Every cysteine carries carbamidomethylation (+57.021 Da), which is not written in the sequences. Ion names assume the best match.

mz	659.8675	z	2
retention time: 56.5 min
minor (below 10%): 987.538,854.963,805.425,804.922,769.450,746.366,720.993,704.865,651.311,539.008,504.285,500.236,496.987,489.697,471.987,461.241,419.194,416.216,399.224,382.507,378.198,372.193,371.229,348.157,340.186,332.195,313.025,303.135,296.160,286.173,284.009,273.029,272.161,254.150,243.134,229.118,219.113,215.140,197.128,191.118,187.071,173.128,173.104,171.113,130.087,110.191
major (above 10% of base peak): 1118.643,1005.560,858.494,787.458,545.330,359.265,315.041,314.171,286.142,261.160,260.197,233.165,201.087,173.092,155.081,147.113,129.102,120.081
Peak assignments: 120.081 = Imm-F, 129.102 = y1-H2O, 130.087 = y1-NH3, 147.113 = y1, 171.113 = int LG, 173.092 = a2, 187.071 = int GE, 191.118 = int FA-CO, 201.087 = b2, 215.140 = int EI-CO, 219.113 = int FA, 229.118 = int EV, 233.165 = int IF-CO, 243.134 = int EI, 260.197 = y2, 261.160 = int IF, 286.142 = int GEV, 286.173 = a3, 296.160 = b3-H2O, 314.171 = b3, 332.195 = int IFA, 348.157 = int FAE, 359.265 = y3, 399.224 = int LGEV, 461.241 = b4, 545.330 = y5, 769.450 = y7-H2O, 787.458 = y7, 858.494 = y8, 1005.560 = y9, 1118.643 = y10
Peptide candidates:
#1 AEIFAELGEVIK (secure, 99%)
Modified residues: none
Precursor error: +1.8 ppm
Share of listed intensity explained: 77%
Backbone bonds with an ion: 8 of 11
Protein match: Ketimine reductase mu-crystallin (CRYM, Q14894)
Position in protein: 266-277
Measured neutral mass: 1317.720 Da
Residues whose order the peaks leave open: A1-E2, E6-L7, G8-E9

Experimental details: Material from Homo sapiens was analysed. Precursor fragmentation: HCD.